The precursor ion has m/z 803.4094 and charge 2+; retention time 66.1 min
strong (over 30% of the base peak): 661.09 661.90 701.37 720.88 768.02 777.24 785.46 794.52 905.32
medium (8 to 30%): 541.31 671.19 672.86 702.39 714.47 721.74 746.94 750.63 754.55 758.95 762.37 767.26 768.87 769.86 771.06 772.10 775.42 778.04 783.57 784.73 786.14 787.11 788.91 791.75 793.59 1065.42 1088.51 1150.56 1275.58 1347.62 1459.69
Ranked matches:
* GAFELGC[Carbamidomethyl]AVC[Carbamidomethyl]PIAIK (90%)
PTMs: carbamidomethylation on C7 and carbamidomethylation on C10
Molecular formula: C71H116N18O20S2
Theoretical neutral mass: 1604.8055 Da
Mass error: -0.8 ppm
Share of listed intensity explained: 22%
Backbone bonds with an ion: 5 of 14
Labelled peaks:
mz,ion
701.37,y6
905.32,b9
794.52,precursor-H2O++
1459.69,b14
541.31,y5
1275.58,b12
1088.51,y10
1065.42,b10
702.39,y6 isotope

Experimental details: The peptides result from digestion with trypsin. Fragmentation technique: CID. Fragment masses are of low resolution, good to about 0.5 m/z.